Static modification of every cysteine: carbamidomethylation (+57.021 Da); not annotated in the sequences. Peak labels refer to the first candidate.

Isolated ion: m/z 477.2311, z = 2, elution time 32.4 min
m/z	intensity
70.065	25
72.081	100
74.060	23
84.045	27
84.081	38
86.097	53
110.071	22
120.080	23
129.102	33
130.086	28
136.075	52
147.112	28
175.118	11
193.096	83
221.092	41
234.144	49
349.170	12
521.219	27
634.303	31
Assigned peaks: 147.112: y1 +K | 234.144: y2 +S | 349.170: y3 +D | 521.219: y5 +GD | 634.303: y6 +L | 221.092: b2 +GY | 129.102: y1-H2O | 130.086: y1-NH3 | 193.096: a2 | 72.081: imm. V | 84.081: imm. K-NH3 | 86.097: imm. L/I | 136.075: imm. Y
Call: GYVLGDDSK (confidence 0.99)
PTMs: none
Calculated mass: 952.4502 Da
Backbone bonds with an ion: 6 of 8
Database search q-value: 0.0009
Neutral mass: 952.448 Da

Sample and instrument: The sample comes from Bos taurus. Recorded for this sample: strain: TBL20 (BL20 infected with Theileria annulata Hissar); material: extracellular vesicles from culture supernatant; treatment: Theileria annulata infection; time: 12 hours conditioning; medium: RPMI with 20% EV-depleted fetal calf serum; extract: ultracentrifugation EV pellet, tryptic digest. The peptides come from proteins digested with trypsin. The instrument in this experiment was Q Exactive.